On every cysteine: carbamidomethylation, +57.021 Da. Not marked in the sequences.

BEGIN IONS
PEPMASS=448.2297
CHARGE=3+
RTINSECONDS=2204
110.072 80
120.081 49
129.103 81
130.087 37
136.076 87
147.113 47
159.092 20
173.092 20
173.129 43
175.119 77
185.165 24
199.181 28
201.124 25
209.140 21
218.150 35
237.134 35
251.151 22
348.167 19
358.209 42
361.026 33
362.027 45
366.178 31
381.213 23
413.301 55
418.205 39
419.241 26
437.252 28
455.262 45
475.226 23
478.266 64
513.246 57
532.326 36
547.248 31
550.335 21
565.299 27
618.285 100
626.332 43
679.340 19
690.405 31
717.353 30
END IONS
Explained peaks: y1 +R at 175.119, y3 +NE at 418.205, y4 +E at 547.248, y5 +A at 618.285, y6 +V at 717.353, b2 +HV at 237.134, b3 +E at 366.178, b4 +F at 513.246, b5 +L at 626.332, b3-H2O at 348.167, a2 at 209.140, H immonium at 110.072, F immonium at 120.081
Matches:
#1 HVEFLVAENER (high, 99%)
Elemental formula: C59H91N17O19; Calculated mass: 1341.6677 Da; Intensity explained: 38%; Protein's organism: Homo sapiens; Order taken from the database: H1-V2, N9-E10

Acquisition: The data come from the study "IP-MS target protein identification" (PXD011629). Experimental condition: material: SDS-PAGE gel band of immunoprecipitate; treatment: immunoprecipitation with monoclonal antibody; extract: antibody pull-down, in-gel digest. The peptides come from proteins digested with trypsin. Fragmentation used: HCD.